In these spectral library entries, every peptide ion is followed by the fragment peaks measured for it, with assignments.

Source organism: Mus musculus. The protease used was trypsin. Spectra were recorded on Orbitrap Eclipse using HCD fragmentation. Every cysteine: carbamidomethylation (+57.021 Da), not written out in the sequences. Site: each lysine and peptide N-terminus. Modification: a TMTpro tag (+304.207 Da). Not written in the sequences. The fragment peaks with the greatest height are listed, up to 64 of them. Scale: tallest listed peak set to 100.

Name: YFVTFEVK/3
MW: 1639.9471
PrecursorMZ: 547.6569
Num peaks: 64
110.07 4
120.08 86 immonium F
136.08 11 immonium Y
175.12 3
181.54 6
181.55 4
183.11 19 internal VT-H2O
201.12 5 internal VT
221.13 17 internal TF-CO
230.17 11
232.18 3
233.18 5
249.12 15 internal TF
275.70 3 y2++
277.12 13 internal FE
296.20 3
298.28 5
305.14 4
305.21 17 cleaved tag
305.68 4
330.18 3
376.25 4
378.17 4 internal TFE
388.29 6
399.23 11
406.26 4
408.23 5
418.30 14
419.26 4
434.26 12
434.28 3
440.28 8 a1
450.32 7
451.32 100 y1
458.77 5
461.30 4
462.31 6
468.28 50 b1
476.28 8
501.39 3
502.39 5
519.32 11
519.35 5
529.38 3
550.39 56 y2
569.32 8
587.35 10 y7++
614.34 4
615.35 75 b2
660.42 3
661.42 11 y3-H2O
679.43 22 y3
685.42 4
686.42 8 a3
714.41 46 b3
732.39 10
771.43 6
797.45 44 b4-H2O
815.46 36 b4
826.50 9 y4
927.55 3 y5
944.52 3 b5-H2O
962.53 3 b5
1091.57 6 b6
Reliability: high

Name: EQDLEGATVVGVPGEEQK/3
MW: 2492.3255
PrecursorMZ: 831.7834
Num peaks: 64
155.08 8 internal PG
173.13 3 internal TV-CO
174.16 6
181.54 3
187.07 4 internal EG
199.14 2 internal VV
201.12 5 internal TV
212.10 20 internal GAT-H2O
230.11 5 internal GAT
230.17 4
256.17 3 internal VVG
284.12 10 internal PGE
305.21 7 cleaved tag
323.13 7
339.17 7
341.15 8
388.29 5
395.72 18
413.17 7 internal PGEE
434.26 9 b1
451.23 3
451.32 29 y1
460.24 24
479.74 4
487.27 4 y6-H2O++
488.75 32
496.27 39 y6++
524.27 13
541.22 4 internal PGEEQ
551.79 4
556.78 5
562.32 7 b2
562.35 6 y2-NH3
565.79 32
574.79 20
579.38 17 y2
601.32 11
615.32 13
677.34 56 b3
690.41 3 y3-H2O
708.42 14 y3
761.41 4
762.37 3
790.43 38 b4
837.46 4 y4
891.47 3 a5
894.48 12 y5
919.47 42 b5
973.52 4 y6-H2O
974.52 3 y6-NH3
976.49 19 b6
990.53 3
991.54 100 y6
1047.53 21 b7
1090.60 3 y7
1104.55 3
1130.56 39 b8-H2O
1147.62 9 y8
1148.57 13 b8
1229.63 6 b9-H2O
1246.69 4 y9
1247.64 4 b9
1346.71 4 b10
1403.73 7 b11
Reliability: high

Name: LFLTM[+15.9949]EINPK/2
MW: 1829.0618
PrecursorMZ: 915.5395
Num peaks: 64
120.08 8 immonium F
181.55 22
230.17 39
232.18 7
233.18 18
305.21 45 cleaved tag
374.24 10
388.29 12
390.30 19 a1
418.30 57 b1
437.25 15
451.32 55 y1
465.24 71
474.23 8
505.28 6
537.37 14 a2
548.37 100 y2
565.37 33 b2
568.29 21
596.28 43
614.38 25
650.45 5 a3
662.41 23 y3
678.45 21 b3
761.45 16
775.50 6 y4
779.50 13 b4
794.38 10
841.02 6
884.04 50
889.51 7
890.51 7
913.46 7
941.45 9
942.45 9
961.56 7
962.56 8
988.58 6
991.58 17 b6-CH4SO
1037.58 7
1055.57 6 b6
1056.58 8
1069.51 12
1070.51 18
1089.63 6
1104.66 8 b7-CH4SO
1105.66 13
1189.59 6
1217.58 10
1218.70 5 b8-CH4SO
1219.71 19
1234.68 10
1235.68 25
1283.70 9
1366.72 7
1380.64 8
1526.75 6
1605.93 6
1606.93 10
1609.94 6
1611.95 11
1669.82 14
1673.83 13
1675.84 15
Reliability: high

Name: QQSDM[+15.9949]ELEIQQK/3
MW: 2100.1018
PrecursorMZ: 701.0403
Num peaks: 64
197.13 11
215.14 11 internal EL-CO
225.12 10 internal EL-H2O
230.17 10
240.10 9
242.15 10 internal IQ
243.13 15 internal EL
257.12 4 internal QQ
259.07 6 internal M[+15.9949]E-H2O
263.07 10 internal DM[+15.9949]
277.09 24 internal M[+15.9949]E
281.17 8
281.68 5 y2-NH3++
305.21 14 cleaved tag
337.20 11
345.22 23
350.10 10 internal SDM[+15.9949]
373.19 13
382.20 18
388.29 9
392.11 10 internal DM[+15.9949]E
433.27 44 b1
446.71 10
447.20 7
450.32 4
451.32 100 y1
455.72 39
461.13 5
465.24 4
474.24 6
479.14 6 internal SDM[+15.9949]E
479.23 6
488.24 21
511.23 15
520.24 31
530.78 8
544.78 7
561.33 47 b2
561.37 10 y2-H2O
562.35 30 y2-NH3
579.38 72 y2
609.30 5
648.36 30 b3
672.40 5
689.43 12 y3-H2O
690.41 39 y3-NH3
707.44 49 y3
746.36 5 b4-NH3
762.39 5 y10-NH3++
763.39 79 b4
820.52 23 y4
846.43 8 b5-CH4SO
910.43 21 b5
931.55 4 y5-H2O
947.47 5
949.56 13 y5
975.47 25 b6-CH4SO
1011.47 9 a6
1038.46 4
1039.47 85 b6
1088.55 10 b7-CH4SO
1152.55 14 b7
1217.59 21 b8-CH4SO
1281.59 34 b8
Reliability: high